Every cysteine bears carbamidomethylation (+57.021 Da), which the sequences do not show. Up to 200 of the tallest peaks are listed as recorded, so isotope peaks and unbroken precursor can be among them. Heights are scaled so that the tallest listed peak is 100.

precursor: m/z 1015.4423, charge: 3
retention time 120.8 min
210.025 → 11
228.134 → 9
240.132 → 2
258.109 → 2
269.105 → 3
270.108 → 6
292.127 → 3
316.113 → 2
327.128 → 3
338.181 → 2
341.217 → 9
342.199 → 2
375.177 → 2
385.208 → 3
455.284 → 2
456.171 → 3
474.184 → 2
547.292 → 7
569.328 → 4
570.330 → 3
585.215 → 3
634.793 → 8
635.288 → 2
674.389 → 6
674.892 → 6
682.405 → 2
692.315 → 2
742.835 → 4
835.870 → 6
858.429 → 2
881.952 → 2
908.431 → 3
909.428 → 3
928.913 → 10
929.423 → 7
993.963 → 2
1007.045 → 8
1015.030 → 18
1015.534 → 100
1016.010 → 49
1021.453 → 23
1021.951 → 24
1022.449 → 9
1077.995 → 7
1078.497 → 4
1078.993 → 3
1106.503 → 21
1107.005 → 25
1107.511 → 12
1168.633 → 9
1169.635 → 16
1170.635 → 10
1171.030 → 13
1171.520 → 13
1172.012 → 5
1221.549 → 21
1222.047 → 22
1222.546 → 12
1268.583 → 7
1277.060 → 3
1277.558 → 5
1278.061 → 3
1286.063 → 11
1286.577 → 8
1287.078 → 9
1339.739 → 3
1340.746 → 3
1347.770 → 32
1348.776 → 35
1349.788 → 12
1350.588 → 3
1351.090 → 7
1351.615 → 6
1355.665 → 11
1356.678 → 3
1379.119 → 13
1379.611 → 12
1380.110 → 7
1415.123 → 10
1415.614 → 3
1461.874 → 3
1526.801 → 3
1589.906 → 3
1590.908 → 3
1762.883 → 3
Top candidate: ESAGEETEGLGQWWTDYQEVSDSERR
Conf.: 99%
PTMs: none
Chemical formula: C128H186N36O51
Error: -0.6 ppm
Bonds covered: 15 of 25
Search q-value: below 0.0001
Organism: Pseudomonas aeruginosa
Order not shown by the fragments: E1-A3, G11-Q12, Y17-V20, S21-D22, S23-R26
Assignments:
int(GLG)	228.134
int(QE)	258.109
b3-H2O	270.108
int(YQ)	292.127
int(GEE)	316.113
b4-H2O	327.128
y6++	375.177
b5-H2O	456.171
b5	474.184
y4	547.292
b6-H2O	585.215
y10++	634.793
y11++	692.315
y12++	742.835
y13++	835.870
y14++	928.913
y16++	1021.453
y16++ iso1	1021.951
y16++ iso2	1022.449
y17++	1077.995
y17++ iso1	1078.497
y17++ iso2	1078.993
y18++	1106.503
y18++ iso1	1107.005
y18++ iso2	1107.511
y19++	1171.030
y20++	1221.549
y20++ iso1	1222.047
y20++ iso2	1222.546
y10	1268.583
y21-H2O++	1277.060
y21-NH3++	1277.558
y21-NH3++ iso1	1278.061
y21++	1286.063
y22++	1350.588
y22++ iso1	1351.090
y23++	1379.119
y23++ iso1	1379.611
y23++ iso2	1380.110

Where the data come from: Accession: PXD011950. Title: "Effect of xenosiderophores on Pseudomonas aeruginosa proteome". In terms of species, the sample is from Pseudomonas aeruginosa PAO1. Conditions of this sample: strain: PAO1; material: cell lysate; medium: iron-starvation medium. Cleaved with trypsin. Which instrument? Q Exactive.